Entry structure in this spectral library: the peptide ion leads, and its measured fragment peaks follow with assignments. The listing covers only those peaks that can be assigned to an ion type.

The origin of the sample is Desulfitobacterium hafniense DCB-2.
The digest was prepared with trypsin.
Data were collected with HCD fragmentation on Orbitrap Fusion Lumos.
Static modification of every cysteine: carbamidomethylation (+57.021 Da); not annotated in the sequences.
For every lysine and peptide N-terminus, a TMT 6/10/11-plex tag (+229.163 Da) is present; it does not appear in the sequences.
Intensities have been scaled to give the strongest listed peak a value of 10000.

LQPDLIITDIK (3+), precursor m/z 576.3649
185.0926(226) <int(PD-CO)>
187.1446(398) <int(IT-CO)>
189.0876(222) <int(TD-CO)>
197.1290(248) <int(IT-H2O)>
199.1810(355) <int(LI-CO)>
213.0876(1130) <int(PD)>
215.1396(385) <int(IT)>
217.0825(433) <int(TD)>
227.1759(158) <int(LI)>
230.1708(2849) <cleaved tag>
312.1563(249) <int(ITD-H2O)>
315.2605(440) <a1>
326.1721(264) <int(PDL)>
330.1670(217) <int(ITD)>
342.2012(356) <int(DLI)>
343.2556(1410) <b1>
359.2505(130) <y1-NH3>
376.2773(5903) <y1>
443.3198(321) <a2>
471.3148(5000) <b2>
489.3619(5591) <y2>
604.3889(3064) <y3>
683.3949(10000) <b4>
687.4275(228) <y4-H2O>
705.4369(4399) <y4>
768.4842(874) <a5>
796.4792(7803) <b5>
800.5109(189) <y5-H2O>
818.5212(1660) <y5>
881.5685(702) <a6>
909.5637(3591) <b6>
931.6045(130) <y6>
1022.6472(191) <b7>
P(correct): 0.99